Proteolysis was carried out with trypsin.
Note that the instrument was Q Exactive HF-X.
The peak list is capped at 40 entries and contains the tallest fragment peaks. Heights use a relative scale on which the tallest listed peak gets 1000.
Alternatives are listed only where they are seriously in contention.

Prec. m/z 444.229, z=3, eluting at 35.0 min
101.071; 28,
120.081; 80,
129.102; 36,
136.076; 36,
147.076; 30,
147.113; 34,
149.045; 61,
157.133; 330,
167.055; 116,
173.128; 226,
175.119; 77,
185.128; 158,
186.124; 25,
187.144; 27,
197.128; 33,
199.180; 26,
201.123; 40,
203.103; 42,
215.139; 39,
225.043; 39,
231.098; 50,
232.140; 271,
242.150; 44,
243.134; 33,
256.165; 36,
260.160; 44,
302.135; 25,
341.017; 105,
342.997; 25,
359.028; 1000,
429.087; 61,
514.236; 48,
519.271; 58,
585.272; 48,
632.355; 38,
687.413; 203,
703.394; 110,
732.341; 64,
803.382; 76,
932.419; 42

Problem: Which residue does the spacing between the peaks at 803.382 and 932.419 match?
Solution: Gap 129.037: glutamate (E), residue mass 129.043.

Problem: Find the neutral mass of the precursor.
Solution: First m/z − 1.00728, then × 3: 1329.665 Da.

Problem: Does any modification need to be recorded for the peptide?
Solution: No, none.

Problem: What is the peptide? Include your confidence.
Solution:
1. ALLTEAFASHDR (0.99)

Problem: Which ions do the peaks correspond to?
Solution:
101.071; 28 n/a,
120.081; 80 Imm-F,
129.102; 36 n/a,
136.076; 36 n/a,
147.076; 30 n/a,
147.113; 34 n/a,
149.045; 61 n/a,
157.133; 330 a2,
167.055; 116 n/a,
173.128; 226 n/a,
175.119; 77 y1,
185.128; 158 b2,
186.124; 25 n/a,
187.144; 27 n/a,
197.128; 33 n/a,
199.180; 26 n/a,
201.123; 40 n/a,
203.103; 42 n/a,
215.139; 39 n/a,
225.043; 39 n/a,
231.098; 50 n/a,
232.140; 271 n/a,
242.150; 44 n/a,
243.134; 33 n/a,
256.165; 36 n/a,
260.160; 44 n/a,
302.135; 25 int. TEA,
341.017; 105 n/a,
342.997; 25 n/a,
359.028; 1000 n/a,
429.087; 61 n/a,
514.236; 48 y4,
519.271; 58 n/a,
585.272; 48 y5,
632.355; 38 n/a,
687.413; 203 n/a,
703.394; 110 n/a,
732.341; 64 y6,
803.382; 76 y7,
932.419; 42 y8